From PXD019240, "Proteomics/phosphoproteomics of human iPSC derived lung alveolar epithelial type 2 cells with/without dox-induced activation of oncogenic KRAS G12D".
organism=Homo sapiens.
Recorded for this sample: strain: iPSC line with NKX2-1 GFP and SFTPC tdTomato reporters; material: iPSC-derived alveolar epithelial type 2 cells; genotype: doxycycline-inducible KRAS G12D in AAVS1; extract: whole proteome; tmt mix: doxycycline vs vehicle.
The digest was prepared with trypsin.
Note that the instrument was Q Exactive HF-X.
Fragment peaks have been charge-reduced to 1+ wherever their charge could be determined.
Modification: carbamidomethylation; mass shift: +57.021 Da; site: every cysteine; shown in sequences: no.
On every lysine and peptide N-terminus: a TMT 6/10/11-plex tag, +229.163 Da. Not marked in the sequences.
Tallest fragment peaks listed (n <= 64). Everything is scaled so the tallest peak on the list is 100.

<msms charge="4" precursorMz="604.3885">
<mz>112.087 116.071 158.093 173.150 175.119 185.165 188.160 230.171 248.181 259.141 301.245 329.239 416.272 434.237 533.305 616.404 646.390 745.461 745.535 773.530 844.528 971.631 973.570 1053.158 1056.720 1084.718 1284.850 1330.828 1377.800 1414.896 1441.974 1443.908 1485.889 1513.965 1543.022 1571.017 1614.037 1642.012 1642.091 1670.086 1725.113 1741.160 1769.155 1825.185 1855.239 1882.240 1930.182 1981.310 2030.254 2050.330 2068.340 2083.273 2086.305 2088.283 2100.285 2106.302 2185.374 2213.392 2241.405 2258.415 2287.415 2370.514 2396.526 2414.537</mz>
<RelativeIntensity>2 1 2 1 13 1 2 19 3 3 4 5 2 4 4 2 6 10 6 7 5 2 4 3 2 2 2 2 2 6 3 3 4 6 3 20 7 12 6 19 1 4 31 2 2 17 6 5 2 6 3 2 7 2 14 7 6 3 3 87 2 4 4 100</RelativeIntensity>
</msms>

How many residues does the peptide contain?
16 residues long.

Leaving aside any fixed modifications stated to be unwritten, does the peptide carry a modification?
Negative.

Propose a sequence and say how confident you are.
VSKPTLKEVVIVSATR (99%)

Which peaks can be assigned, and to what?
175.119: y1, 434.237: y4, 533.305: y5, 646.390: y6, 745.461: y7, 844.528: y8, 973.570: y9, 1330.828: y10, 1443.908: y11, 1642.012: y13, 2086.305: y15, 329.239: b1, 416.272: b2, 773.530: b3, 971.631: b5, 1084.718: b6, 1441.974: b7, 1571.017: b8, 1670.086: b9, 1769.155: b10, 1882.240: b11, 1981.310: b12, 2068.340: b13, 158.093: y1-NH3, 259.141: y2-NH3, 2050.330: b13-H2O, 301.245: a1, 745.535: a3, 1056.720: a6, 1543.022: a8, 1642.091: a9, 1741.160: a10, 2414.537: p, 112.087: Imm-R-NH3, 230.171: whole tag

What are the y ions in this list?
y1, y4, y5, y6, y7, y8, y9, y10, y11, y13 and y15.